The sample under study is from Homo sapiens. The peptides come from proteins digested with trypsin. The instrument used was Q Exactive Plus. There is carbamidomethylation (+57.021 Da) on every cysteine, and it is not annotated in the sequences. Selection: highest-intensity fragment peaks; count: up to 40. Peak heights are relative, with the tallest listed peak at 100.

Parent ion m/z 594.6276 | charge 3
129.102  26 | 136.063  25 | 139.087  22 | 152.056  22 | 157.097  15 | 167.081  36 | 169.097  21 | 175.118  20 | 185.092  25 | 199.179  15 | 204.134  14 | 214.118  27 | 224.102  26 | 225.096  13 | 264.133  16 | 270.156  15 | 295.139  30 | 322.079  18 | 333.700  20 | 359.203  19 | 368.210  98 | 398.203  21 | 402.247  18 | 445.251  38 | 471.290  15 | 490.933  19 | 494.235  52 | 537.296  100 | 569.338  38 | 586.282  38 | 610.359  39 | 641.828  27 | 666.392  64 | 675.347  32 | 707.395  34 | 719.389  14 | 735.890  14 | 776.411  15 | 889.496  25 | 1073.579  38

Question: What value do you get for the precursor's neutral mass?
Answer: Applying (m/z − 1.00728) × 3 yields 1780.861 Da.

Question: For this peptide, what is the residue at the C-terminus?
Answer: Arginine, written R.

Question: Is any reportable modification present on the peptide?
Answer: Yes. Mods: phosphorylation on S10.

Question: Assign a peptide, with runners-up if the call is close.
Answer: VNPSVNPSIS[Phospho]PAHGVAR [near certain, 99%]

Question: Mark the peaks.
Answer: 175.12 -> y1, 402.25 -> y4, 270.16 -> y5²⁺, 707.40 -> y7, 494.24 -> y9²⁺, 586.28 -> y11²⁺, 214.12 -> b2, 398.20 -> b4, 776.41 -> y8-H3PO4, 889.50 -> y9-H3PO4, 445.25 -> y9-H3PO4²⁺, 1073.58 -> y11-H3PO4, 537.30 -> y11-H3PO4²⁺, 735.89 -> y15-H3PO4²⁺, 641.83 -> b13-H3PO4²⁺, 129.10 -> internal GV-CO, 157.10 -> internal GV, 167.08 -> internal PS-H2O, 169.10 -> internal PA, 185.09 -> internal PS

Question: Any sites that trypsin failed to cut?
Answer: The peptide contains none.

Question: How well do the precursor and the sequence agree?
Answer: Calc. m/z 594.6280, error -0.7 ppm.

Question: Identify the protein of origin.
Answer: Nuclear receptor coactivator 1 (NCOA1, Q15788), residues 386 to 402.